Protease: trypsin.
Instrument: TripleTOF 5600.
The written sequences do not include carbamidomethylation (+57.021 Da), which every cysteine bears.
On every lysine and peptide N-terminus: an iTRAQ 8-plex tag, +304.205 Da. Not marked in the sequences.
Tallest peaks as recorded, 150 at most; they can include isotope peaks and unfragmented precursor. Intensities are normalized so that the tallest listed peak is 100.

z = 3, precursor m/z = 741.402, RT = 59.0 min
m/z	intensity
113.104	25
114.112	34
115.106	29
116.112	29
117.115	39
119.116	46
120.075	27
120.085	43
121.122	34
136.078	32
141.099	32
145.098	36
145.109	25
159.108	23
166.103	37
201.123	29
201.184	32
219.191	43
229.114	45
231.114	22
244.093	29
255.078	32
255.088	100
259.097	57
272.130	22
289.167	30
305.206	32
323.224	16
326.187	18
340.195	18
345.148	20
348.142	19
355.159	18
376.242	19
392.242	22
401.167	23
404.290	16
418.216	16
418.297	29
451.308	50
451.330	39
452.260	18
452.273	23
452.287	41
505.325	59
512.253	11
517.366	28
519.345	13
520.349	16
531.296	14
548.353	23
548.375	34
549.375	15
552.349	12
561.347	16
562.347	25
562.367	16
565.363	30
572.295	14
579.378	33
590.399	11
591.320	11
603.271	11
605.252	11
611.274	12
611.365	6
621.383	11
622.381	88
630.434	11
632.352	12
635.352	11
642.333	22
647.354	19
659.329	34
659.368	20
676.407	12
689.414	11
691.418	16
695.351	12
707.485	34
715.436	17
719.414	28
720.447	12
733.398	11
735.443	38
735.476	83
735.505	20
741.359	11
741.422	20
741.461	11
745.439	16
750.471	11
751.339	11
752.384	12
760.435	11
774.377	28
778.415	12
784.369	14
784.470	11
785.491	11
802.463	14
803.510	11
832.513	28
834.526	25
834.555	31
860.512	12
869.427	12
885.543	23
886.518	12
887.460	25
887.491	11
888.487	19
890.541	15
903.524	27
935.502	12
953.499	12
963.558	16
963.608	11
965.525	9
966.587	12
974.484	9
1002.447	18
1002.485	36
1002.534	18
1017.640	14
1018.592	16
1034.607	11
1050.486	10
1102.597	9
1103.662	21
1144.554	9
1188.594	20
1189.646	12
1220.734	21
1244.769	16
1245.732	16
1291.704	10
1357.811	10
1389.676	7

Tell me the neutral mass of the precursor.
Computed: 2221.184 Da. Method: (m/z − 1.00728) × 3.

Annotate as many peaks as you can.
tag reporter: 113.104
tag reporter: 114.112
tag reporter: 115.106
tag reporter: 116.112
tag reporter: 117.115
tag reporter: 119.116
tag reporter: 121.122
y2: 289.167
b1: 452.287
y4: 531.296
b2: 565.363
b3: 622.381
y5-NH3: 642.333
b4: 735.476
y6: 774.377
b5: 834.526
y7: 887.460
y8: 1002.485
b7: 1034.607
b8-H2O: 1103.662
y10: 1188.594
b9: 1220.734

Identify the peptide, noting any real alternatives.
FIGLVEASVDLDQLENR - 99%